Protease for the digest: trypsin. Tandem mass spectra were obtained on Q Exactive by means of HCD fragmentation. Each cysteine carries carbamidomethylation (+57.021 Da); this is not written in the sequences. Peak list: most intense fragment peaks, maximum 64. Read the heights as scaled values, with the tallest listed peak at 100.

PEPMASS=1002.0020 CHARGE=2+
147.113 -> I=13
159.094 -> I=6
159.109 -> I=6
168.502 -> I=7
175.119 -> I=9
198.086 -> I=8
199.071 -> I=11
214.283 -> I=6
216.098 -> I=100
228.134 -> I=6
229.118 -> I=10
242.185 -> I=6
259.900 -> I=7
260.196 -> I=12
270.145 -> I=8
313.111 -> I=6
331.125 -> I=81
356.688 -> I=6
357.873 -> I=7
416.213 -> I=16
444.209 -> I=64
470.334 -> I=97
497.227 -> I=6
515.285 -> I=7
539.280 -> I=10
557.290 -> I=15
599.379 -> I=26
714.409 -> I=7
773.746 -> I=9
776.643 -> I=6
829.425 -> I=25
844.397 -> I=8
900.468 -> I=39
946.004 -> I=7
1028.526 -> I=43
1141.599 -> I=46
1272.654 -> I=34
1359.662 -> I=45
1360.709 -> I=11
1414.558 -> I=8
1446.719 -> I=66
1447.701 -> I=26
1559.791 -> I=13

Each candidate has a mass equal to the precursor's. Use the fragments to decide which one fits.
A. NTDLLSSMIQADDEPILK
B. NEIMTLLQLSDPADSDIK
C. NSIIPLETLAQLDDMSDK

Answer: A, NTDLLSSMIQADDEPILK. Ion matches (b and y): 17 for A, 2 for B and 1 for C.

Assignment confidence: very high
Matched peaks:
  147.11 y1+
  198.09 b2-H2O+
  199.07 b2-NH3+
  216.10 b2+
  229.12 int(DL)
  242.19 y2-H2O+
  260.20 y2+
  313.11 b3-H2O+
  331.13 b3+
  416.21 a4+
  444.21 b4+
  470.33 y4+
  539.28 b5-H2O+
  557.29 b5+
  599.38 y5+
  714.41 y6+
  829.43 y7+
  844.40 b8-H2O+
  900.47 y8+
  1028.53 y9+
  1141.60 y10+
  1272.65 y11+
  1359.66 y12+
  1446.72 y13+
  1559.79 y14+